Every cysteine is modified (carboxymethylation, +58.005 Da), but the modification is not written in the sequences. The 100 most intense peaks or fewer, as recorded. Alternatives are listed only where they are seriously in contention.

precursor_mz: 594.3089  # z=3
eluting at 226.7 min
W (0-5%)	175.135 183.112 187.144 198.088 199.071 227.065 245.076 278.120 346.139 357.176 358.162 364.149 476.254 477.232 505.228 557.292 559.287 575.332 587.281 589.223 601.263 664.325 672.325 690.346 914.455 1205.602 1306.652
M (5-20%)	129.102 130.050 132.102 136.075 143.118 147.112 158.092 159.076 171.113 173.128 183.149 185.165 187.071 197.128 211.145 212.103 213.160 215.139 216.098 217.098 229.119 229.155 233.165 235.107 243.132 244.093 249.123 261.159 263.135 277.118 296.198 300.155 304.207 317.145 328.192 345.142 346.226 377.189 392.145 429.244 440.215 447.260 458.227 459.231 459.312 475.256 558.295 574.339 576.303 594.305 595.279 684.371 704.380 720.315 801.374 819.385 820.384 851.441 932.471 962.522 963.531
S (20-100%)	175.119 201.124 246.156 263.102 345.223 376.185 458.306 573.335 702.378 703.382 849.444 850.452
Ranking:
1) FDLVTGGELFEDIVAR | very strong, 99%
PTMs: none
Formula: C81H125N19O26
Monoisotopic mass: 1779.9043 Da
Error: +0.3 ppm
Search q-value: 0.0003
Measured neutral mass: 1779.905 Da
Peptide ends: one end was not made by the enzyme
Fragment annotation: 175.119 is y1 +R, 246.156 is y2 +A, 345.223 is y3 +V, 458.306 is y4 +I, 573.335 is y5 +D, 702.378 is y6 +E, 849.444 is y7 +F, 962.522 is y8 +L, 1205.602 is y11 +GGE, 1306.652 is y12 +T, 263.102 is b2 +FD, 376.185 is b3 +L, 475.256 is b4 +V, 576.303 is b5 +T, 690.346 is b7 +GG, 819.385 is b8 +E, 932.471 is b9 +L, 158.092 is y1-NH3, 328.192 is y3-NH3, 684.371 is y6-H2O, 558.295 is b5-H2O, 672.325 is b7-H2O, 801.374 is b8-H2O, 914.455 is b9-H2O, 235.107 is a2, 447.260 is a4, 594.305 is precursor+++, 143.118 is int. VA-CO, 159.076 is int. TG, 171.113 is int. VA, 173.128 is int. VT-CO, 183.112 is int. VT-H2O, 185.165 is int. LV-CO, 187.071 is int. GE, 198.088 is int. TGG-H2O, 201.124 is int. VT, 213.160 is int. LV, 215.139 is int. EL-CO, 216.098 is int. TGG, 227.065 is int. ED-H2O, 229.119 is int. DL, 233.165 is int. LF-CO, 243.132 is int. EL, 244.093 is int. GGE, 245.076 is int. ED, 249.123 is int. FE-CO, 261.159 is int. LF, 277.118 is int. FE, 300.155 is int. GEL, 345.142 is int. TGGE, 357.176 is int. GGEL, 358.162 is int. EDI, 392.145 is int. FED, 505.228 is int. LFED, 278.120 is int. FE isotope, 346.226 is y3 isotope, 377.189 is b3 isotope, 459.312 is y4 isotope, 574.339 is y5 isotope, 703.382 is y6 isotope, 704.380 is y6 2nd isotope, 820.384 is b8 isotope, 850.452 is y7 isotope, 963.531 is y8 isotope

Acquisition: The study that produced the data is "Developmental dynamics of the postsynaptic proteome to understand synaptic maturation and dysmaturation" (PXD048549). Species in the dataset: Callithrix jacchus and Mus musculus. Experimental condition: health: normal; time: adult; extract: postsynaptic density fraction. Proteins were digested with trypsin. The spectra come from Q Exactive HF-X, and fragmentation was by HCD.